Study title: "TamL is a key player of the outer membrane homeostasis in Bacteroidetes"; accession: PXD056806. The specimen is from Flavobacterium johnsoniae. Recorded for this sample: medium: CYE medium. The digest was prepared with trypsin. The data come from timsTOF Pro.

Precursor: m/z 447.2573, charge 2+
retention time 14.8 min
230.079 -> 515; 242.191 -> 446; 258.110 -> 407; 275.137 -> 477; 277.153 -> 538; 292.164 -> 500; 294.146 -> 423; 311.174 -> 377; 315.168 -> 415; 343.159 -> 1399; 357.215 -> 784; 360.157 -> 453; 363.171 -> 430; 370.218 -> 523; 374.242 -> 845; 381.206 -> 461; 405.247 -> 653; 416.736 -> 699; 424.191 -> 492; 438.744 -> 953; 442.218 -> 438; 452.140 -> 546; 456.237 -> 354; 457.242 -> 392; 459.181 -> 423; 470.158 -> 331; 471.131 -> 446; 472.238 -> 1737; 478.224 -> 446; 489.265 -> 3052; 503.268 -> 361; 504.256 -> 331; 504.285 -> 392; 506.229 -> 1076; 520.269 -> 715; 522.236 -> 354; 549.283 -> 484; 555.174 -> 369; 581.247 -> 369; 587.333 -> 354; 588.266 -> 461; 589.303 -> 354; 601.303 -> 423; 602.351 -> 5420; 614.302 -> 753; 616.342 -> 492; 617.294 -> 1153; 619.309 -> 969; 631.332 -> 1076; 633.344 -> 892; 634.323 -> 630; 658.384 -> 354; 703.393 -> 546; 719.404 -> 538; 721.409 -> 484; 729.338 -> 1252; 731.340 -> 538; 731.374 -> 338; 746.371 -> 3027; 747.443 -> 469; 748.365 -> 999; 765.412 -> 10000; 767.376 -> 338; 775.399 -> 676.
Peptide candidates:
#1 KYIDNIK (confident, 98%)
Modifications: none; Monoisotopic mass: 892.5018 Da; Precursor mass error: -2.0 ppm; Species: Flavobacterium johnsoniae; Neutral mass: 892.500 Da; Residues whose order the peaks leave open: I6-K7
Assignments: 275.14 (b2-NH3), 277.15 (internal YI), 292.16 (b2), 343.16 (internal IDN), 357.22 (y3-NH3), 374.24 (y3), 405.25 (b3), 438.74 (prec-NH3(2+)), 472.24 (y4-NH3), 489.27 (y4), 520.27 (b4), 602.35 (y5), 617.29 (b5-NH3), 634.32 (b5), 765.41 (y6)